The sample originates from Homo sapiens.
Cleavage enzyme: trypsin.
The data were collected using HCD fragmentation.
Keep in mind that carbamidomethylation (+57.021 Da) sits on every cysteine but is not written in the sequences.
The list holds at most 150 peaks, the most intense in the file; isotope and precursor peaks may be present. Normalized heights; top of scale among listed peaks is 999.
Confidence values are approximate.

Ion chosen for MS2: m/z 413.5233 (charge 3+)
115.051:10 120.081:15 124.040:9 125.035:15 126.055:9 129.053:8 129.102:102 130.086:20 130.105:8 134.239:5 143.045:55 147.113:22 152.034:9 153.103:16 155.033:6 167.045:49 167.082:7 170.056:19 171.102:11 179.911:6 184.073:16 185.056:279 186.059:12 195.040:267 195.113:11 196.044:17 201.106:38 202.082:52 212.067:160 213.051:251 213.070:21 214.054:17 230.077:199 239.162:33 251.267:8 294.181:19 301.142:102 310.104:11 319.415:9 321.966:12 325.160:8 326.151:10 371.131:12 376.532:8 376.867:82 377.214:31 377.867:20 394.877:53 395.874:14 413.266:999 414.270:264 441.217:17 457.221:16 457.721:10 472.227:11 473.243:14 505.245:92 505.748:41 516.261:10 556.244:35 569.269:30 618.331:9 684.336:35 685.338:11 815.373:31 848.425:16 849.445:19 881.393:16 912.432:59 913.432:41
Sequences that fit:
#1 DNPPMKDM(ox)FK	99%
Modifications: oxidation on M8
Calculated monoisotopic mass: 1237.5471 Da
Error: +0.8 ppm
Matched intensity: 33%
Bonds covered: 8 of 9
Protein match: Exocyst complex component 8 (EXOC8, Q8IYI6)
Location: 243-252
Order not fixed by the main ion series: D1-N2
What each peak is: 120.081 -> imm F; 129.102 -> y1-H2O; 130.086 -> y1-NH3; 130.105 -> y1-H2O isotope; 147.113 -> y1; 195.113 -> int. PP; 202.082 -> a2; 212.067 -> b2-H2O; 213.051 -> b2-NH3; 213.070 -> b2-H2O isotope; 214.054 -> b2-NH3 isotope; 230.077 -> b2; 294.181 -> y2; 310.104 -> b3-NH3; 326.151 -> int. PPM; 441.217 -> y3; 473.243 -> y8-CH4SO^2; 505.245 -> y8^2; 505.748 -> y8^2 isotope; 556.244 -> y4; 684.336 -> y5; 685.338 -> y5 isotope; 815.373 -> y6; 912.432 -> y7; 913.432 -> y7 isotope